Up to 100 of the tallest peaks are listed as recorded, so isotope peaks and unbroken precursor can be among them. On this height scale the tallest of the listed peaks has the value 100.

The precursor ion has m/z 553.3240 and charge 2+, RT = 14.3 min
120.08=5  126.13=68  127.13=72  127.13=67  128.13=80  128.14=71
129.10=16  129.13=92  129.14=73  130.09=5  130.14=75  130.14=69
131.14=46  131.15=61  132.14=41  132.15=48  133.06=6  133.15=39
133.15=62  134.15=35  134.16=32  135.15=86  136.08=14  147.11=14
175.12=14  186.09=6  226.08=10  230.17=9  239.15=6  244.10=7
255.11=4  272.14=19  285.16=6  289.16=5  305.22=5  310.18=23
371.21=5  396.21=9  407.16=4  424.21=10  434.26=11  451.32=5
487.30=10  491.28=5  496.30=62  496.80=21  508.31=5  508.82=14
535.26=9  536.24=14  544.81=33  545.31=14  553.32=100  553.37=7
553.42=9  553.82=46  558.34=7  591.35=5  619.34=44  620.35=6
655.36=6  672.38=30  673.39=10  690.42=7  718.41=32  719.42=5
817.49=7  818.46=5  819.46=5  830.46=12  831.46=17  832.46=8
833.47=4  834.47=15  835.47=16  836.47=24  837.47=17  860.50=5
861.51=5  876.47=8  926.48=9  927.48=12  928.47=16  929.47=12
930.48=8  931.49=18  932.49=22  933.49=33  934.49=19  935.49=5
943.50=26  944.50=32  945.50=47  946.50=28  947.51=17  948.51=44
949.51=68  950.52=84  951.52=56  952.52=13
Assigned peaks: 126.13 reporter ion, 127.13 reporter ion, 127.13 reporter ion, 128.13 reporter ion, 128.14 reporter ion, 129.13 reporter ion, 129.14 reporter ion, 130.14 reporter ion, 130.14 reporter ion, 131.14 reporter ion, 131.15 reporter ion, 132.14 reporter ion, 132.15 reporter ion, 133.15 reporter ion, 133.15 reporter ion, 134.15 reporter ion, 134.16 reporter ion, 135.15 reporter ion, 272.14 y(2)-NH3, 289.16 y(2), 305.22 tag ion, 371.21 y(3)-NH3, 434.26 b(1), 491.28 b(2), 544.81 parent-NH3++, 545.31 parent-NH3++ iso1, 553.32 parent++, 553.82 parent++ iso1, 591.35 a(3), 619.34 b(3), 620.35 b(3) iso1, 655.36 y(6)-NH3, 672.38 y(6), 673.39 y(6) iso1, 690.42 a(4), 718.41 b(4), 719.42 b(4) iso1, 817.49 b(5)
Best match: (tmtpro)-EGQVVRN
Probability correct: 95%
Could also be: none in contention
Modifications: a TMTpro tag on the N-terminus; Formula: C40[13C]7H81N13[15N]2O15; Error: +11.1 ppm; Intensity explained: 59%; Bonds covered: 5 of 6; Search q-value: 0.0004; Taxon: Mus musculus; Precursor neutral mass: 1104.633 Da

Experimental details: Sample source (organism): Mus musculus. The study examines how protein solubility changes in mouse neocortex during aging, profiling the insoluble proteome (insolubilome) as a readout of proteostasis. Neocortex tissue fractions from mice of different ages were labelled with 18-plex TMT, pooled and fractionated, so every run contains all conditions. The sample: run type: fraction series; material: neocortex; fraction: basic pH fraction 30. Protease used: trypsin. How were the spectra acquired? On Orbitrap Exploris 480, using HCD.